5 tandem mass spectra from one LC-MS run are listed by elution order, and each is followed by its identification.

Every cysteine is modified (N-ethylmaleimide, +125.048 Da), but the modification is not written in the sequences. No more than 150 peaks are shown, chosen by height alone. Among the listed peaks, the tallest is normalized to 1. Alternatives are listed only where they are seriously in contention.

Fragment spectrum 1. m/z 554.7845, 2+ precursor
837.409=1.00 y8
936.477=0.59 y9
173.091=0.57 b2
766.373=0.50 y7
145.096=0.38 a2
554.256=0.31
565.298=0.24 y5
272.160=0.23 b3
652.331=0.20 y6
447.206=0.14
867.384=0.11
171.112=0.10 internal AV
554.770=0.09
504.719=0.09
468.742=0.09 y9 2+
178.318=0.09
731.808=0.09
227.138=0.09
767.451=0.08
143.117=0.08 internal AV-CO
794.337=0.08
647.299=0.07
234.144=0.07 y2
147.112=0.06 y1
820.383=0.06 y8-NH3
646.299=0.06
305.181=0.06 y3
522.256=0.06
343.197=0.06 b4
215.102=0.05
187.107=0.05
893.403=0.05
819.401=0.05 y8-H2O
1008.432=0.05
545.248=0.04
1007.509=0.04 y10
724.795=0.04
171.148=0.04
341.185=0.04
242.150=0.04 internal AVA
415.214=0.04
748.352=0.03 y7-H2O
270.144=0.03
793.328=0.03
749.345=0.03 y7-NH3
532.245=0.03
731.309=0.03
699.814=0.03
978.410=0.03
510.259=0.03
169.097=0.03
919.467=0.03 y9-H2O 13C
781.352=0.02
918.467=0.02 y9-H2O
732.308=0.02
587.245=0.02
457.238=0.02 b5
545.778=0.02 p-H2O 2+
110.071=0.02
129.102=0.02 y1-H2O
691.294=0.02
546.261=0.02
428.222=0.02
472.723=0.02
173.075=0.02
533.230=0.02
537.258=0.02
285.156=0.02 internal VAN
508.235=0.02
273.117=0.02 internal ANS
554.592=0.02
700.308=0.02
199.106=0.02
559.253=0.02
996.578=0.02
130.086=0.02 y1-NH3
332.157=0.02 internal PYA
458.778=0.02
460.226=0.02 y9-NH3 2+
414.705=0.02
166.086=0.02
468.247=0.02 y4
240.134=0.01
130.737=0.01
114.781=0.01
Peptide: TAVANSPYASK (0.99)
Elemental formula: C48H77N13O17
Precursor mass error: -1.4 ppm
Share of listed intensity explained: 66%

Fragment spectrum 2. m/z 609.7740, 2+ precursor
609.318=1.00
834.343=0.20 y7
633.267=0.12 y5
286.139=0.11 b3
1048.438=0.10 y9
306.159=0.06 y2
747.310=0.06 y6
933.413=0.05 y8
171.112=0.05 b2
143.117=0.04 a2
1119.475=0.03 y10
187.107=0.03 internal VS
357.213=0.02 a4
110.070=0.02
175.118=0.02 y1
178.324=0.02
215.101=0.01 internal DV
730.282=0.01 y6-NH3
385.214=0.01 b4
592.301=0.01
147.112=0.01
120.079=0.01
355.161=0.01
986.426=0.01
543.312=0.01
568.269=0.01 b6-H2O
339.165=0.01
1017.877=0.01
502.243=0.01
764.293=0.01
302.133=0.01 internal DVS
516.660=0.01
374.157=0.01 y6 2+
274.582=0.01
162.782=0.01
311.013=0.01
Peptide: VADVSNPDDMR (0.99)
Elemental formula: C48H79N15O20S
Precursor mass error: -1.0 ppm
Share of listed intensity explained: 45%

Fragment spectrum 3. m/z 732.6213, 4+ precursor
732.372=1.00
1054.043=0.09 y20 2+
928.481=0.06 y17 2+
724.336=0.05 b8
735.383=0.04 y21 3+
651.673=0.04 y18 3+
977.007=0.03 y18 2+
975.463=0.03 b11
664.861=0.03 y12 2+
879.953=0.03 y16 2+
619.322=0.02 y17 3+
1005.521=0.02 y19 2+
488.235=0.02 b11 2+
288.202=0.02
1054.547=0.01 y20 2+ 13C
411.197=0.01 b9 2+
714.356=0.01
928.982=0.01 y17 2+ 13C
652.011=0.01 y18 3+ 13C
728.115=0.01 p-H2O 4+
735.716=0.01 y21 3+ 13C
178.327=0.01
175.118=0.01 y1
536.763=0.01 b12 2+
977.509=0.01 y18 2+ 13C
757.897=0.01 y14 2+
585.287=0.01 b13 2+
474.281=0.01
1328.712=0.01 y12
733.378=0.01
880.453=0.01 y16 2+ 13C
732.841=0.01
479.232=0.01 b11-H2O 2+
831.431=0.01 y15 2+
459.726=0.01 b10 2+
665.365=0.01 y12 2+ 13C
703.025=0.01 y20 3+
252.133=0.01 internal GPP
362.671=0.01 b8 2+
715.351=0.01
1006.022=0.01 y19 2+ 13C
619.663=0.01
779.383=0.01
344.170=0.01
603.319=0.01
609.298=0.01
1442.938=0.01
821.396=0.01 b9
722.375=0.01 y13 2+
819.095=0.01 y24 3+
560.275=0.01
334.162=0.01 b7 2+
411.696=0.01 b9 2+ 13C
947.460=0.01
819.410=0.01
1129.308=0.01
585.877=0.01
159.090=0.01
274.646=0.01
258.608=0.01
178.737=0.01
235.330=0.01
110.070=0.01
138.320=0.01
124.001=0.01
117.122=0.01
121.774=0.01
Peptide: DSGRGPPGPPGPPPFADGPPRPPPAQQQR (0.90)
Elemental formula: C129H195N41O38
Precursor mass error: -0.9 ppm
Share of listed intensity explained: 36%

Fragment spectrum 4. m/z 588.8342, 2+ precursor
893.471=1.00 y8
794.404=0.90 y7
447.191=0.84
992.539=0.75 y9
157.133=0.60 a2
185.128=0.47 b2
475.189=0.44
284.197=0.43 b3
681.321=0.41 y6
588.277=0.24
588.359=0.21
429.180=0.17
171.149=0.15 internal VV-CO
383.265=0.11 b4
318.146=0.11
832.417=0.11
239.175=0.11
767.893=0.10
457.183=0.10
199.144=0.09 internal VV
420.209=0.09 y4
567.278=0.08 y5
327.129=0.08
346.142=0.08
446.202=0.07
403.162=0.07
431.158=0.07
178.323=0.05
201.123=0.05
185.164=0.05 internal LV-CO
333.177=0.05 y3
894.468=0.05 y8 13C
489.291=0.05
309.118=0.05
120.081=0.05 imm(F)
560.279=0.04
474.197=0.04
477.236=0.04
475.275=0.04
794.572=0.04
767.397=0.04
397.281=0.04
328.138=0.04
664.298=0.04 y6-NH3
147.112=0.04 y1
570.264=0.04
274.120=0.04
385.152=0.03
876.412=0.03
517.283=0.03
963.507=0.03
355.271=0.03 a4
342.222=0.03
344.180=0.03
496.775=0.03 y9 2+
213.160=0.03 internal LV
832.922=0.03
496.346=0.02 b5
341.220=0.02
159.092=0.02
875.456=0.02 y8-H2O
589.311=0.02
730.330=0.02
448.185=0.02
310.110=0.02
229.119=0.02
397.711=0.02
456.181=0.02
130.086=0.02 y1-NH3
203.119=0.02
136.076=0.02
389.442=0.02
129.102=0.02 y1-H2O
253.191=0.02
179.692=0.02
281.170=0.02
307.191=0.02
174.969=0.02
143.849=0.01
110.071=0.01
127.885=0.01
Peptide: ALVVLNFSGEK (0.99)
Elemental formula: C54H89N13O16
Precursor mass error: -1.0 ppm
Share of listed intensity explained: 58%

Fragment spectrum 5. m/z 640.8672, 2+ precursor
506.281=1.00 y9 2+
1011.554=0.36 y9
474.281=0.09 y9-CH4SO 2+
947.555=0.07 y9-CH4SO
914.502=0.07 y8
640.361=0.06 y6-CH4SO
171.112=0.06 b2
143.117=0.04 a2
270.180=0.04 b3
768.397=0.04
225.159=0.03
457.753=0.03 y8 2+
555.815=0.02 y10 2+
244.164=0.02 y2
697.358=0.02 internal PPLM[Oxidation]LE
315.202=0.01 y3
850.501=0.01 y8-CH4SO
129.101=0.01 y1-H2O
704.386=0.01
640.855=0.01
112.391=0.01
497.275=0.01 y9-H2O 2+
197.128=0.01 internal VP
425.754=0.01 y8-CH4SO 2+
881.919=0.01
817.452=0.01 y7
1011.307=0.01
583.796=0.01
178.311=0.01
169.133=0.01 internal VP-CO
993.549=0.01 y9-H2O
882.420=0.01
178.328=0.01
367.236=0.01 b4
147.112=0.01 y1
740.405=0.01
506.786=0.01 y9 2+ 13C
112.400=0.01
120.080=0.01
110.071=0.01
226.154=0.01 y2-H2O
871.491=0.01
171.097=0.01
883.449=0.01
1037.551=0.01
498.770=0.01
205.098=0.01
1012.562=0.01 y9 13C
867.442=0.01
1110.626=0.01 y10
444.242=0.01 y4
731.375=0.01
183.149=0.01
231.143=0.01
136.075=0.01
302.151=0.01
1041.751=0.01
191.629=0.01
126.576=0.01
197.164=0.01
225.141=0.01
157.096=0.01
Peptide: GLVPPLM[Oxidation]LEAPK (0.90)
Elemental formula: C59H101N13O16S
Precursor mass error: -0.9 ppm
Share of listed intensity explained: 90%

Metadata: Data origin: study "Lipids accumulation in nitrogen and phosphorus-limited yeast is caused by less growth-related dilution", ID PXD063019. Species listed for the study: Yarrowia lipolytica and Rhodotorula toruloides. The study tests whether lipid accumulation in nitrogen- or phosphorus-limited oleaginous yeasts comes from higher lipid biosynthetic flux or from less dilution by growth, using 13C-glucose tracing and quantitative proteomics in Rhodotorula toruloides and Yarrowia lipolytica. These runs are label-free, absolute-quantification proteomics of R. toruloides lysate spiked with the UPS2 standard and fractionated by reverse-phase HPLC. Conditions of this sample: strain: IFO0880; material: cells; method: label-free data-dependent acquisition, Orbitrap Fusion Lumos. The sample was digested using trypsin. Fragment ions were generated by HCD.